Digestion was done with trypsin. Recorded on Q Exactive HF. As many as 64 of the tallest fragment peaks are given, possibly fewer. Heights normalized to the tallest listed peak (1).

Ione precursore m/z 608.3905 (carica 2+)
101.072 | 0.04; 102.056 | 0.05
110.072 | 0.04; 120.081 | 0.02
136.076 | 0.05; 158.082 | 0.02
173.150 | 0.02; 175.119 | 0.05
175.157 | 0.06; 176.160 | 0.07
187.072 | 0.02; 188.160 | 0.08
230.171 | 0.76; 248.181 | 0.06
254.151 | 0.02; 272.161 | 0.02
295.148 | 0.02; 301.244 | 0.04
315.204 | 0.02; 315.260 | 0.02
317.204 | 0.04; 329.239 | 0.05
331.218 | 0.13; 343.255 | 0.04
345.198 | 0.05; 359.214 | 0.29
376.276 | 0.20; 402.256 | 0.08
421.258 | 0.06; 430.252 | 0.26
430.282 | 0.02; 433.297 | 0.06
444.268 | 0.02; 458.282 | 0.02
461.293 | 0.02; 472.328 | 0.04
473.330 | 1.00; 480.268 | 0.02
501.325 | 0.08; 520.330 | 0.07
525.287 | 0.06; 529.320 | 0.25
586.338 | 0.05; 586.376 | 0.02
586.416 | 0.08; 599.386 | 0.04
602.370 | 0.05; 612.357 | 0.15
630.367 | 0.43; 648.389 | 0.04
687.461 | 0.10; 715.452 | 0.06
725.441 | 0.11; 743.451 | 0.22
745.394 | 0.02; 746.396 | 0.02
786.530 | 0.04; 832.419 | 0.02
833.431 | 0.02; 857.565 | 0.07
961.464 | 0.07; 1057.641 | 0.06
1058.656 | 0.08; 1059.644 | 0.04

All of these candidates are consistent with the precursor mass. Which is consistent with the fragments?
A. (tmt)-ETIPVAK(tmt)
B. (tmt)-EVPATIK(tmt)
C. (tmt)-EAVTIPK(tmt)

Option C. Matched b and y ions stand at 3 for A, 4 for B and 11 for C.

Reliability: 0.99
Fragment assignments: 376.276 -> y1, 473.330 -> y2, 586.416 -> y3, 687.461 -> y4, 786.530 -> y5, 857.565 -> y6, 359.214 -> b1, 430.252 -> b2, 529.320 -> b3, 630.367 -> b4, 743.451 -> b5, 612.357 -> b4-H2O, 725.441 -> b5-H2O, 331.218 -> a1, 402.256 -> a2, 501.325 -> a3, 602.370 -> a4, 715.452 -> a5, 599.386 -> parent-H2O++, 254.151 -> int(AVT-H2O), 272.161 -> int(AVT), 102.056 -> immonium E, 230.171 -> whole tag